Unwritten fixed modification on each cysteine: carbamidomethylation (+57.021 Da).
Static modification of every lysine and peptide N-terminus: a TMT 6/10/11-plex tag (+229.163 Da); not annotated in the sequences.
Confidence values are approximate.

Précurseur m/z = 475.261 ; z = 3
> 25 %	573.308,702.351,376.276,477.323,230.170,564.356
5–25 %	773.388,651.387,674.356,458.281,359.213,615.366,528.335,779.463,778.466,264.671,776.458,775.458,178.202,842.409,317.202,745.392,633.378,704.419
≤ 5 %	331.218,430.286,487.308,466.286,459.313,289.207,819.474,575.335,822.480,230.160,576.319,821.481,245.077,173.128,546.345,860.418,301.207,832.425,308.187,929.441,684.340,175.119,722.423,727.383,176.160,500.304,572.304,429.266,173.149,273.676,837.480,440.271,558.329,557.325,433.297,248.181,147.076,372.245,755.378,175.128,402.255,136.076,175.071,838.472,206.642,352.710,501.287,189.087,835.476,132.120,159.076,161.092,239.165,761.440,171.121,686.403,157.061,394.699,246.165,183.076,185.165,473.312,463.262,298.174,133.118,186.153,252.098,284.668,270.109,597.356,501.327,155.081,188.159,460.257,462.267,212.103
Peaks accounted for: 147.076 -> int(SS-CO); 157.061 -> int(SS-H2O); 159.076 -> int(AS); 161.092 -> int(ST-CO); 175.071 -> int(SS); 189.087 -> int(ST); 230.160 -> y(2)-H2O++; 230.170 -> cleaved tag; 239.165 -> y(2)++; 245.077 -> int(DE); 273.676 -> y(3)-H2O++; 331.218 -> a(1); 352.710 -> y(5)-H2O++; 359.213 -> b(1); 376.276 -> y(1); 430.286 -> a(2); 440.271 -> b(2)-H2O; 458.281 -> b(2); 459.313 -> y(2)-H2O; 477.323 -> y(2); 546.345 -> y(3)-H2O; 564.356 -> y(3); 573.308 -> b(3); 633.378 -> y(4)-H2O; 651.387 -> y(4); 674.356 -> a(4); 684.340 -> b(4)-H2O; 702.351 -> b(4); 704.419 -> y(5)-H2O; 722.423 -> y(5); 745.392 -> a(5); 755.378 -> b(5)-H2O; 773.388 -> b(5); 832.425 -> a(6); 842.409 -> b(6)-H2O; 860.418 -> b(6); 929.441 -> b(7)-H2O
Proposed peptides: {"EVDEASSTK": "99%"}
Mods: only the fixed ones
Molecular formula: C54[13C]8H104N12[15N]2O23
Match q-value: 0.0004
Neutral mass: 1422.761 Da
Order not fixed by the main ion series: none

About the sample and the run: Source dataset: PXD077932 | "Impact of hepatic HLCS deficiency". Biological source: Mus musculus. Conditions of this sample: run type: fraction series; material: liver; genotype: Hlcs floxed; time: 24 h fasted; tmt mix: eGFP-injected control and iCre-injected Hlcs liver knockout; fraction: 9. Peptides were generated by digestion with trypsin. Instrument used: Orbitrap Fusion Lumos. Fragmentation used: HCD.